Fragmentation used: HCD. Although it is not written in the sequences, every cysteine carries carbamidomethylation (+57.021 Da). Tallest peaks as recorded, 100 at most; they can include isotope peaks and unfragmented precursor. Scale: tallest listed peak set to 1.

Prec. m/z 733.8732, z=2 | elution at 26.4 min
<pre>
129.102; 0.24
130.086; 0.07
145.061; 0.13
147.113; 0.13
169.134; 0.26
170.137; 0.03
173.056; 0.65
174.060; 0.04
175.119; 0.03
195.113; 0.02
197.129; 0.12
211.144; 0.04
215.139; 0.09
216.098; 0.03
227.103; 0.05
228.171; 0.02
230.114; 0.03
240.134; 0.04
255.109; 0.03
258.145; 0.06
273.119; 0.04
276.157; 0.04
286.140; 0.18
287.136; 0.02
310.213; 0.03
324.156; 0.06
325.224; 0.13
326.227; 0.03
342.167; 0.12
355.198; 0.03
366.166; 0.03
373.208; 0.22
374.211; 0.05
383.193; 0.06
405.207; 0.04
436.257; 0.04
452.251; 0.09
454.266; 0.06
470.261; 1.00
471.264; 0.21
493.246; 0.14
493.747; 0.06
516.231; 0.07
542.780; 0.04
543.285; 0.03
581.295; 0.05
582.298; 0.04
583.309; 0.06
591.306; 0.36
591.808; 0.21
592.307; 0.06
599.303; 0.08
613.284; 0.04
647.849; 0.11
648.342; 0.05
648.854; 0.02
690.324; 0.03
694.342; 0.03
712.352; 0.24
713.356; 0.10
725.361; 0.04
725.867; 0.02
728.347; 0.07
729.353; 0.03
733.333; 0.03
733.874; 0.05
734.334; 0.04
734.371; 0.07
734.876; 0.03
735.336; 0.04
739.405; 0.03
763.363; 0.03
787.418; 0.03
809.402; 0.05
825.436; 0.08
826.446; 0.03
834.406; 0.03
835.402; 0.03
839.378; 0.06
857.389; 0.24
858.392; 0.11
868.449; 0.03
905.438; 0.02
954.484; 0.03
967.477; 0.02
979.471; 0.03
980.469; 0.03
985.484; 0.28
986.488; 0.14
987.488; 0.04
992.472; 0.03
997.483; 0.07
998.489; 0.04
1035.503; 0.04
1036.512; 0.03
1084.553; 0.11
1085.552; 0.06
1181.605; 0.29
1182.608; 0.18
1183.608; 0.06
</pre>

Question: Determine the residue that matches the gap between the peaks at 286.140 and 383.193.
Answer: Measured gap 97.053 versus residue mass 97.053: a match to proline (P).

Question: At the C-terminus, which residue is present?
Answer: Lysine, K.

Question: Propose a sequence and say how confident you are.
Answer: [Carbamyl]-ELPVKEEEPPEK
Probability correct: 99%

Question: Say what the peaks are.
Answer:
mz,ion
129.102,y1-H2O
130.086,y1-NH3
145.061,a1
147.113,y1
169.134,PV-CO internal
170.137,PV-CO internal isotope
173.056,b1
174.060,b1 isotope
195.113,PP internal
197.129,PV internal
211.144,LP internal
227.103,EP internal
228.171,VK internal
258.145,a2
276.157,y2
286.140,b2
310.213,LPV internal
324.156,EPP internal
325.224,PVK internal
326.227,PVK internal isotope
355.198,a3
373.208,y3
374.211,y3 isotope
383.193,b3
452.251,y4-H2O
454.266,PVKE internal
470.261,y4
471.264,y4 isotope
493.246,y8++
493.747,y8++ isotope
516.231,KEEE internal
542.780,y9++
543.285,y9++ isotope
581.295,y5-H2O
582.298,y5-H2O isotope
583.309,PVKEE internal
591.306,y10++
591.808,y10++ isotope
592.307,y10++ 2nd isotope
599.303,y5
647.849,y11++
712.352,PVKEEE internal
713.356,PVKEEE internal isotope
725.361,p-NH3++
725.867,p-NH3++ isotope
728.347,y6
729.353,y6 isotope
733.874,p++
734.371,p++ isotope
734.876,p++ 2nd isotope
739.405,b6
839.378,y7-H2O
857.389,y7
858.392,y7 isotope
868.449,b7
967.477,y8-H2O
979.471,b8-H2O
980.469,b8-H2O isotope
985.484,y8
986.488,y8 isotope
987.488,y8 2nd isotope
997.483,b8
998.489,b8 isotope
1084.553,y9
1085.552,y9 isotope
1181.605,y10
1182.608,y10 isotope
1183.608,y10 2nd isotope

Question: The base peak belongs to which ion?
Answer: Peak at m/z 470.261, assigned y4: the last 4 residues (PPEK), charge 1+.